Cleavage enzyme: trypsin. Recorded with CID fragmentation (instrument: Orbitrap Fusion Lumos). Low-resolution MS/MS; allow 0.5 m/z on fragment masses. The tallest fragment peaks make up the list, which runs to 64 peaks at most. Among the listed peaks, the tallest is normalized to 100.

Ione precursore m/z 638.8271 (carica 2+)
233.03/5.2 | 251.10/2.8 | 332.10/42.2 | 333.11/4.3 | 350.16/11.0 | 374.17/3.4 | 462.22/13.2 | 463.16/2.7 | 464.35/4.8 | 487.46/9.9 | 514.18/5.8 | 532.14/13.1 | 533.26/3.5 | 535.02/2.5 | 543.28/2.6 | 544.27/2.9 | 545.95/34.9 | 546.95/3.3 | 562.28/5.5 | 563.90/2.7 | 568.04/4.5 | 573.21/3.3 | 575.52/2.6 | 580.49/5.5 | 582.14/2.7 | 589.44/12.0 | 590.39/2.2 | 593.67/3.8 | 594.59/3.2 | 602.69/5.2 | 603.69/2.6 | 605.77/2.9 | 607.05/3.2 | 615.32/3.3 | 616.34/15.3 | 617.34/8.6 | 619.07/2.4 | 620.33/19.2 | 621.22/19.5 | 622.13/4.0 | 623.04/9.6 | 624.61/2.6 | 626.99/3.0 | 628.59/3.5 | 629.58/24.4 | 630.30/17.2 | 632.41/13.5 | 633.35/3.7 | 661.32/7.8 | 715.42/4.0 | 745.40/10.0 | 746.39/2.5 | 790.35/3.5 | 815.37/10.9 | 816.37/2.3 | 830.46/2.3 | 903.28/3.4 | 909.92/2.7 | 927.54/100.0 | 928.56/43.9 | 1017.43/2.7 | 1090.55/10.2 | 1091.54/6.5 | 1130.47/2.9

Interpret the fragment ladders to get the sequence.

With m/z 638.8271 and charge 2+, the precursor has a neutral mass of 1275.640 Da.

The y series goes from the C-terminus, and its starting value is water plus a proton (19.018):
y ion 374.17: +355.15 = a stretch of undetermined residues
y ion 487.46: +113.29 = L/I
y ion 616.34: +128.88 = E
y ion 715.42: +99.08 = V
y ion 830.46: +115.04 = D
y ion 927.54: +97.08 = P
y ion 1090.55: +163.01 = maybe Y
Between the last y ion and the whole peptide (MH+): 186.10 = possibly W, or A + D, or E + G, or S + V (order not shown)

Stepping through the b ions from the N-terminus, beginning from a proton (1.007):
b ion 350.16: +349.15 = possibly W + Y (order not shown)
b ion 562.28: +212.12 = possibly D + P, or L/I + V (order not shown)
b ion 661.32: +99.04 = V
b ion 790.35: +129.03 = E
b ion 1017.43: +227.08 = possibly A + R, or K/Q + V, or L/I + N (order not shown)
b ion 1130.47: +113.04 = L/I
Step from the final b ion to the whole peptide (MH+ - H2O): 128.17 = K/Q

From b 1017.43, y 374.17 and the neutral mass: 113.95 = N

What the steps support is (186.10 Da)(163.01 Da)PDVELNL(K/Q); they leave the rest open. Mass does not tell L from I, so L stands for either.

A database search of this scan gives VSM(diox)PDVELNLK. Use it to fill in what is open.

The gap of 186.10 is VS, calculated 186.100.
The gap of 163.01 is M(diox), calculated 163.030.
Its calculated mass is 1275.638 Da, and the precursor gives 1275.640.

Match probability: 0.90
Annotated peaks: 332.10 b3-H2O, 350.16 b3, 374.17 y3, 464.35 y8²⁺, 487.46 y4, 544.27 b5-H2O, 545.95 y9²⁺, 562.28 b5, 589.44 y10²⁺, 616.34 y5, 661.32 b6, 715.42 y6, 790.35 b7, 830.46 y7, 927.54 y8, 928.56 y8+i, 1017.43 b9, 1090.55 y9, 1091.54 y9+i, 1130.47 b10